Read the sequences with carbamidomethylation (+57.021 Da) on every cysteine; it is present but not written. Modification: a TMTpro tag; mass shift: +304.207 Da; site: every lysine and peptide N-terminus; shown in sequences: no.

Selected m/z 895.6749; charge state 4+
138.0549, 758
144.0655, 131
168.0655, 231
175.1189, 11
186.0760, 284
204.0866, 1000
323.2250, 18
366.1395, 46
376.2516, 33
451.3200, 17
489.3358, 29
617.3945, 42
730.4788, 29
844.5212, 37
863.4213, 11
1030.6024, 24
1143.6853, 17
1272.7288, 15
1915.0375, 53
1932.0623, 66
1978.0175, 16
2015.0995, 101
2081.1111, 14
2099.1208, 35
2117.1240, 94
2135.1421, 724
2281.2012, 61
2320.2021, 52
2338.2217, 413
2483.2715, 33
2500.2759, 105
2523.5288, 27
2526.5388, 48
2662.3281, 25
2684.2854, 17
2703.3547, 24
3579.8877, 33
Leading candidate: ALQLNWLENGN(HexNAc5Hex3Fuc1)LSR
Confidence in the match: 0.90
PTMs: an N-glycan of composition HexNAc5Hex3Fuc1 on N11
Elemental formula: C143[13C]7H244N28[15N]2O69
Calculated mass: 3578.6682 Da
Precursor mass error: +0.6 ppm
Measured neutral mass: 3578.670 Da
Identified fragments: 175.1189 -> y1, 376.2516 -> b1, 489.3358 -> b2, 617.3945 -> b3, 730.4788 -> b4, 844.5212 -> b5, 1030.6024 -> b6, 1143.6853 -> b7, 1272.7288 -> b8, 138.0549 -> oxonium HexNAc fragment, 144.0655 -> oxonium HexNAc fragment, 168.0655 -> oxonium HexNAc-2H2O, 186.0760 -> oxonium HexNAc-H2O, 204.0866 -> oxonium HexNAc, 366.1395 -> oxonium HexHexNAc, 1932.0623 -> Y0, 2135.1421 -> Y1, 2281.2012 -> Y1+Fuc, 2338.2217 -> Y2, 2500.2759 -> Y3, 2662.3281 -> Y4

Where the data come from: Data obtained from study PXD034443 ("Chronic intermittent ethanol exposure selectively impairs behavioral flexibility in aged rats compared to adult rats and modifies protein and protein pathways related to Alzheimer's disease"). Sampled organism(s): Rattus norvegicus. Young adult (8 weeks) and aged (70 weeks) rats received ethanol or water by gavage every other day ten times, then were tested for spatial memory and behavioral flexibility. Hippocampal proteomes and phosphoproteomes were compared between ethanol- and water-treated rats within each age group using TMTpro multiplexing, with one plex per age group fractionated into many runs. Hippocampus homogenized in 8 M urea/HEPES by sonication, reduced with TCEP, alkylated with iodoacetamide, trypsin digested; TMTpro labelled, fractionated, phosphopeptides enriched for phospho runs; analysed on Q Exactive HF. The proteins were cleaved with trypsin. Acquisition instrument: Q Exactive HF.